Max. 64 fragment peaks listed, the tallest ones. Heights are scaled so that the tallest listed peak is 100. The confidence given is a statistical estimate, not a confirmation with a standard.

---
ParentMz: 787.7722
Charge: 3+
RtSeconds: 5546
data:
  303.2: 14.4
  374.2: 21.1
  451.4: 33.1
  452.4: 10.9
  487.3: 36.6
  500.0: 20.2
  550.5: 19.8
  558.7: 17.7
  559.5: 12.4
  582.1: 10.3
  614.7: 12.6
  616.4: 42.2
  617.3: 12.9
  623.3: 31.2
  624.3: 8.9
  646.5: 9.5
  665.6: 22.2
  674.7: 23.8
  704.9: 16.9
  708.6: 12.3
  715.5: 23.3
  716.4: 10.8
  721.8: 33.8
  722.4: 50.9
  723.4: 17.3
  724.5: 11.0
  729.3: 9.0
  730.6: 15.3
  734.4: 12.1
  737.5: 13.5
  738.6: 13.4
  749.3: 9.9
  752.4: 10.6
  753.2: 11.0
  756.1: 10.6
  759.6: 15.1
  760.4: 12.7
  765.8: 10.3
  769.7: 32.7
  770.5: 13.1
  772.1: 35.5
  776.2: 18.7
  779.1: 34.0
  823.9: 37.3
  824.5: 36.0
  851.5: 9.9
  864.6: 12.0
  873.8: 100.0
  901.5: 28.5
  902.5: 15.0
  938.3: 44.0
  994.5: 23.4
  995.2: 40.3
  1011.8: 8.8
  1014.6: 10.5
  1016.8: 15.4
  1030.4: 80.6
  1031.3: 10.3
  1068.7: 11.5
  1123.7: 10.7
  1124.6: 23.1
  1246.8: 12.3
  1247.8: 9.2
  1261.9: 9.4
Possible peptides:
1. [+304.2071]-VNQIGSLTETLDAVELAQR	very strong
Modified residues: a TMTpro tag on the N-terminus; Error: +3.2 ppm; Intensity explained: 49%; Cleavages seen: 11 of 18; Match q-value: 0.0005; Protein match: Enolase (eno, A0A5P2AUT9); Protein's organism: Streptomyces venezuelae; Order taken from the database: V1-Q3, G5-T8, D12-A13, Q18-R19
Fragment matches: 303.2 y_2 | 374.2 y_3 | 451.4 y_8++ | 487.3 y_4 | 616.4 y_5 | 617.3 y_5 iso1 | 623.3 y_11++ | 646.5 b_3 | 665.6 b_10-H2O++ | 674.7 b_10++ | 715.5 y_6 | 716.4 y_6 iso1 | 759.6 b_4 | 823.9 b_13++ | 864.6 b_14-H2O++ | 873.8 b_14++ | 901.5 y_8 | 902.5 y_8 iso1 | 938.3 b_15++ | 994.5 b_16++ | 1014.6 y_9 | 1030.4 b_17++ | 1246.8 b_9 | 1247.8 b_9 iso1

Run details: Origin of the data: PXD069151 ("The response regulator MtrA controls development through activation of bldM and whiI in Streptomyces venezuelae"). The biological material was derived from Streptomyces venezuelae. The study asks how the response regulator MtrA controls development in Streptomyces venezuelae, whose deletion mutant is bald on R2YE but sporulates on MYM agar. Wild-type and mtrA deletion strains were grown on MYM or R2YE (without glucose) agar and compared by TMT-multiplexed proteomics. Recorded for this sample: strain: NRRL B-65442; material: mycelium from agar colonies; time: 5 days; mixed channels: wild type and mtrA deletion, each on MYM agar and R2YE agar; genome: NZ_CP018074.1. Protease used: trypsin. Data were collected with CID fragmentation on Orbitrap Eclipse. Expect fragment mass errors of up to 0.5 m/z.